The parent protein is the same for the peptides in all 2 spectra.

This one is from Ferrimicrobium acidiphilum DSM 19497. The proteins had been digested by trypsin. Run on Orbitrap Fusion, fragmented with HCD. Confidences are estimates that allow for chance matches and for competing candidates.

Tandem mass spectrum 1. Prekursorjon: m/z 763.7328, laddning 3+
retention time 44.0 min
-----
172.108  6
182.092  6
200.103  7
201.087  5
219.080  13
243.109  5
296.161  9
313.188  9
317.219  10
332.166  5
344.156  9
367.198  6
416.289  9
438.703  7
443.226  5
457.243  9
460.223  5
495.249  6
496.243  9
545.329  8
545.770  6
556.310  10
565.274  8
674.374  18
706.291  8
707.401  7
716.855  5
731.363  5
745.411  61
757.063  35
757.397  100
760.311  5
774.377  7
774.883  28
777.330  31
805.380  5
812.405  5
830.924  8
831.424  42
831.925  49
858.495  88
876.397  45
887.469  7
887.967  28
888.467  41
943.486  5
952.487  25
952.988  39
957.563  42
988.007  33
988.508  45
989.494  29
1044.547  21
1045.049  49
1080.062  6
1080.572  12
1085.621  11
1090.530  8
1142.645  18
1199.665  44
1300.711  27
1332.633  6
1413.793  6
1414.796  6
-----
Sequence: AM(ox)LQDMAVLTGGQVIAEEVGLK
Match probability: 99%
Identified fragments: 317.219 y_3; 416.289 y_4; 545.329 y_5; 674.374 y_6; 745.411 y_7; 858.495 y_8; 957.563 y_9; 1085.621 y_10; 1142.645 y_11; 1199.665 y_12; 1300.711 y_13; 1413.793 y_14; 707.401 y_14^2; 219.080 b_2; 332.166 b_3; 460.223 b_4; 706.291 b_6; 777.330 b_7; 876.397 b_8; 1090.530 b_10; 1332.633 b_13; 201.087 internal-AE; 243.109 internal-GGQ; 344.156 internal-TGGQ; 1414.796 y_14 13C

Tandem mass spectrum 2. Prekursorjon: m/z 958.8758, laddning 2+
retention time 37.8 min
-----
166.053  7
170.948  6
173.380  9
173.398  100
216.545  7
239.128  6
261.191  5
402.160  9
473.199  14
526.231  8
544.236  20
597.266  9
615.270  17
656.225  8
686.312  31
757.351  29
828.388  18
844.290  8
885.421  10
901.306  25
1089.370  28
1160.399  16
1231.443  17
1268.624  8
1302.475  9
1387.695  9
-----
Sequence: DSGAAAAAAAAGMGGMGGMGGMM(ox)
Match probability: 90%
Identified fragments: 166.053 y_1; 656.225 y_7; 844.290 y_9; 901.306 y_10; 1089.370 y_12; 1160.399 y_13; 1231.443 y_14; 1302.475 y_15; 402.160 b_5; 473.199 b_6; 544.236 b_7; 615.270 b_8; 686.312 b_9; 757.351 b_10; 828.388 b_11; 885.421 b_12; 526.231 b_7-H2O; 597.266 b_8-H2O

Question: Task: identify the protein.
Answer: Chaperonin GroEL (groEL2, A0A0D8FX83).

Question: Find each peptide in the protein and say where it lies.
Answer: AMLQDMAVLTGGQVIAEEVGLK (285-306), DSGAAAAAAAAGMGGMGGMGGMM (528-550).

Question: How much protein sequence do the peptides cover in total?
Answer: 45 of 550 residues, which is 8%.